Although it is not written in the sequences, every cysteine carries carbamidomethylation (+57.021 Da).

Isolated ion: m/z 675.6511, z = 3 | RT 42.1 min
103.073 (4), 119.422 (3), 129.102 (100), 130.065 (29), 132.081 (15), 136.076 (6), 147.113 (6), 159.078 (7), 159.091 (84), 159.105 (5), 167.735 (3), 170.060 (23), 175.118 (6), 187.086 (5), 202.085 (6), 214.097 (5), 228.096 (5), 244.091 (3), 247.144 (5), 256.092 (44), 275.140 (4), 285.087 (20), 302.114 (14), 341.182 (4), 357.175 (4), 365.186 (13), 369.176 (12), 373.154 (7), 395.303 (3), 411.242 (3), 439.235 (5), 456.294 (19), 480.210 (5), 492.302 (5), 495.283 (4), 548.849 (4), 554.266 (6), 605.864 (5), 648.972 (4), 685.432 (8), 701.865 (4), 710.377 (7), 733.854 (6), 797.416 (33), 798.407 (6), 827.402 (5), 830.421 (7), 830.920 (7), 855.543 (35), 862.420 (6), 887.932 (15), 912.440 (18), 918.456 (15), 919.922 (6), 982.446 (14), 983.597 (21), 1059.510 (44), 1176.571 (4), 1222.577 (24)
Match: WDAWNELKGTSKEDAM(ox)K
Conf.: 0.99
Lower-ranked matches: none in contention
Modifications: oxidation on M16; Calculated monoisotopic mass: 2023.9309 Da; Mass error: +0.3 ppm; Bonds covered: 9 of 16; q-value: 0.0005; Protein: Acyl-CoA-binding protein (DBI, P07108); Species: Homo sapiens; Order not fixed by the main ion series: N5-K8, G9-S11, K12-E13, A15-M16
Identified fragments:
129.10 → y1-H2O
159.09 → imm W
887.93 → y16-CH4SO++
918.46 → y9-CH4SO
302.11 → b2
982.45 → y9
365.19 → y3
369.18 → y6++
830.92 → y15-CH4SO++ 13C
830.42 → y15-CH4SO++
373.15 → b3
733.85 → y13++
862.42 → y15++
147.11 → y1
919.92 → y16++
480.21 → y4
701.87 → y13-CH4SO++
357.18 → int(NEL)

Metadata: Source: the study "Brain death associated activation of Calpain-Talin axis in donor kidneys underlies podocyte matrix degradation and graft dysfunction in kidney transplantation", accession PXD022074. Origin (species): Homo sapiens. Sample conditions: run type: fraction series; material: kidney cortex biopsy, pooled; fraction: gel slice 24. The enzyme used for digestion was trypsin. MS used: Q Exactive HF.